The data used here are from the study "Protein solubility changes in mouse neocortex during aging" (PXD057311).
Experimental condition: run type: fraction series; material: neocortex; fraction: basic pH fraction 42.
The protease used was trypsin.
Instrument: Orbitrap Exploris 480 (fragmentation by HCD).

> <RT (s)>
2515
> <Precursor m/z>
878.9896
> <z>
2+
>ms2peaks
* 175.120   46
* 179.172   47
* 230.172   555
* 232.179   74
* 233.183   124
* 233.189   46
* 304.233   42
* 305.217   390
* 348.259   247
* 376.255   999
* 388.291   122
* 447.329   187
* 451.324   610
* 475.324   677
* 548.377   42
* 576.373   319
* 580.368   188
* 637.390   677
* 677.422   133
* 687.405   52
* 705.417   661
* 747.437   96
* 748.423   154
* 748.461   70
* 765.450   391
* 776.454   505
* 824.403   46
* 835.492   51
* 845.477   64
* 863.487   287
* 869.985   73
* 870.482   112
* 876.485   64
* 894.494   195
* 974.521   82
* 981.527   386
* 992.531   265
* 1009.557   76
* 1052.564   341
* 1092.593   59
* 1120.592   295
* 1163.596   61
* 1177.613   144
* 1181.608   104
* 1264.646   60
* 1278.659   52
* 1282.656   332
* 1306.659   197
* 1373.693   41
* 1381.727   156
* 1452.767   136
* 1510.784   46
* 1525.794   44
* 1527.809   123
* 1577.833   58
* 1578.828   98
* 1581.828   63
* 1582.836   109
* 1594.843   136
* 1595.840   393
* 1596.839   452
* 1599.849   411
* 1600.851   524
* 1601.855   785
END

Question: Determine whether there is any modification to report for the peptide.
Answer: Reportable modification: yes; a TMTpro tag on the N-terminus and a TMTpro tag on K11.

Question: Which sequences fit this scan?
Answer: (+304.21)-AVTEASEQGEK(+304.21)
P(correct): 0.99

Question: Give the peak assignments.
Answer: tag ion 305.217, a1 348.259, b1 376.255, a2 447.329, y1 451.324, b2 475.324, a3 548.377, b3 576.373, y2 580.368, y3 637.390, a4 677.422, b4-H2O 687.405, b4 705.417, y4-H2O 747.437, y4-NH3 748.423, a5 748.461, y4 765.450, b5 776.454, a6 835.492, b6-H2O 845.477, b6 863.487, p-H2O++ 869.985, p-NH3++ 870.482, y5-H2O 876.485, y5 894.494, b7-H2O 974.521, y6 981.527, b7 992.531, y7 1052.564, a8 1092.593, b8 1120.592, y8-H2O 1163.596, b9 1177.613, y8 1181.608, y9-H2O 1264.646, a10 1278.659, y9 1282.656, b10 1306.659, y10 1381.727